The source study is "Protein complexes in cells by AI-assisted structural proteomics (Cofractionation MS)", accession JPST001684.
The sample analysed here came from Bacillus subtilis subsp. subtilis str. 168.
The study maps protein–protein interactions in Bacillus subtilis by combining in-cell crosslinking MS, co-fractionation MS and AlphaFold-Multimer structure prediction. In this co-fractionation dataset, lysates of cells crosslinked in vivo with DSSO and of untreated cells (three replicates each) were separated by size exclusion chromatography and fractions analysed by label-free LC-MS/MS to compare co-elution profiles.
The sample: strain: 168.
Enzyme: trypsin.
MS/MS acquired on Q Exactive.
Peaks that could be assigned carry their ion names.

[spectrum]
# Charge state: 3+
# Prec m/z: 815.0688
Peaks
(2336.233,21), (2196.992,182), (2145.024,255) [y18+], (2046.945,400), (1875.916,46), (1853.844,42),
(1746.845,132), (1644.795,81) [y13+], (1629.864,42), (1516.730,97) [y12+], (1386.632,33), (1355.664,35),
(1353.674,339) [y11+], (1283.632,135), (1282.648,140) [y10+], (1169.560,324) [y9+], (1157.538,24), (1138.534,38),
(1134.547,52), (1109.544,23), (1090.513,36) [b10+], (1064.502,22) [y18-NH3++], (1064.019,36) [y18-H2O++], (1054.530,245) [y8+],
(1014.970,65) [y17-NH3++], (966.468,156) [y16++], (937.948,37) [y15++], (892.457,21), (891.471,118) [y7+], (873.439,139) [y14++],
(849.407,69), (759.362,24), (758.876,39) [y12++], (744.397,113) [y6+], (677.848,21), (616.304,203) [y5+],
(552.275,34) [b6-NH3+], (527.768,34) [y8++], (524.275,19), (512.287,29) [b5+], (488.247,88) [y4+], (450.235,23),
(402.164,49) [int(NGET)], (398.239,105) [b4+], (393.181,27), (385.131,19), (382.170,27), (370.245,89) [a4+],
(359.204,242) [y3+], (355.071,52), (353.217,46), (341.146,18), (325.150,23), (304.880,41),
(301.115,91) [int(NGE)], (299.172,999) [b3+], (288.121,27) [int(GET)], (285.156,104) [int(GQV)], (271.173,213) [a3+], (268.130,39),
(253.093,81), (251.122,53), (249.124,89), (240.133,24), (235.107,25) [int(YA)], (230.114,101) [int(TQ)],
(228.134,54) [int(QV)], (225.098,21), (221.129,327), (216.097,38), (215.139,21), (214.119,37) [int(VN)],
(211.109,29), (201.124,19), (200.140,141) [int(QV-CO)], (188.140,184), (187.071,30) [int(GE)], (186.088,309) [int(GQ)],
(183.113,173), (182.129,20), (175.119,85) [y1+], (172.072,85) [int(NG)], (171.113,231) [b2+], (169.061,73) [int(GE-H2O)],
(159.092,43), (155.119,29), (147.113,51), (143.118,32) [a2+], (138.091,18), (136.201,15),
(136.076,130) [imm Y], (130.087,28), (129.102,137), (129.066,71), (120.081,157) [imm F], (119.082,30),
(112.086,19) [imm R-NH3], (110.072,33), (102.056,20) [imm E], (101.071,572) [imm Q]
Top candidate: LGQVNGETQYALDYFKQESPR
Posterior probability: 99%
PTMs: none; Formula: C108H163N29O36; Share of listed intensity explained: 67%; Protein: Manganese-dependent inorganic pyrophosphatase (ppaC, P37487)